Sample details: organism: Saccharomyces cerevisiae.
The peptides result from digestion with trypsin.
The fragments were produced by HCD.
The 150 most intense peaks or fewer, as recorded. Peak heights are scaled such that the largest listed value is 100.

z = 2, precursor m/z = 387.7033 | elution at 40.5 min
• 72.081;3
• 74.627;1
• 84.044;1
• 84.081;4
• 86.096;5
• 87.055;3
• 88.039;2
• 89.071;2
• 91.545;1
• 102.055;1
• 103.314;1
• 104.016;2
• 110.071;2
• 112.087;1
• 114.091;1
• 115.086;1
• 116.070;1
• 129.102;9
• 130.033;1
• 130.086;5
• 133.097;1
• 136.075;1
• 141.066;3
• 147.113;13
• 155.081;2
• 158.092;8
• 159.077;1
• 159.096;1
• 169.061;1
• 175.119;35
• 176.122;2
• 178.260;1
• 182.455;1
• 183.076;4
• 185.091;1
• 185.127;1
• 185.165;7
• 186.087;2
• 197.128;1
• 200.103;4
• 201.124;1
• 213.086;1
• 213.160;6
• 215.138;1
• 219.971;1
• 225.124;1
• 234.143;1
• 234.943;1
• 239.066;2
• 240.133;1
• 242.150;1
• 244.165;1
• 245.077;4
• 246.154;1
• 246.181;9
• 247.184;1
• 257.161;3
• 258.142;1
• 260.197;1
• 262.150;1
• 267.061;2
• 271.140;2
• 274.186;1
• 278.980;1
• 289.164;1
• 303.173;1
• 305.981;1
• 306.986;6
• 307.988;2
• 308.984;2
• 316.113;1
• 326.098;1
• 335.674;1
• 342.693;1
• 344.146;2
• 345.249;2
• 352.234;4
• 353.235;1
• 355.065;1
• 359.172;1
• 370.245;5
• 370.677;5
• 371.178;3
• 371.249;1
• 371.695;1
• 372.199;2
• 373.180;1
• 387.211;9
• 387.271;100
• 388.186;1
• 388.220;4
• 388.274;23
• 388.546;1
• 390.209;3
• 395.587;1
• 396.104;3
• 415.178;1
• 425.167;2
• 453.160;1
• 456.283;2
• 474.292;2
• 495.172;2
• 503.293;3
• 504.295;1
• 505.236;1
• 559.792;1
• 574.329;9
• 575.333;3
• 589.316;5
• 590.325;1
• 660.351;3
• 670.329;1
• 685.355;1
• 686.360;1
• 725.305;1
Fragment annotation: imm(V) at 72.081 | imm(E-H2O) at 84.044 | imm(K-NH3) at 84.081 | a1 at 87.055 | imm(D) at 88.039 | imm(E) at 102.055 | y1-H2O at 129.102 | y1-NH3 at 130.086 | y1 at 147.113 | a2 at 158.092 | a2 isotope at 159.096 | b2-NH3 at 169.061 | b2 at 186.087 | y2 at 246.181 | y2 isotope at 247.184 | ADE internal at 316.113 | DEV internal at 344.146 | y3 at 345.249 | ADEV internal at 415.178 | y4-H2O at 456.283 | y4 at 474.292 | y5 at 589.316 | y5 isotope at 590.325 | y6 at 660.351
Assignment: NADEVVK
Confidence in the match: 0.99
Mods: none
Calculated monoisotopic mass: 773.3919 Da
Mass error: +0.1 ppm
Matched intensity: 20%
Backbone bonds with an ion: 6 of 6
Residues the ladder does not order: none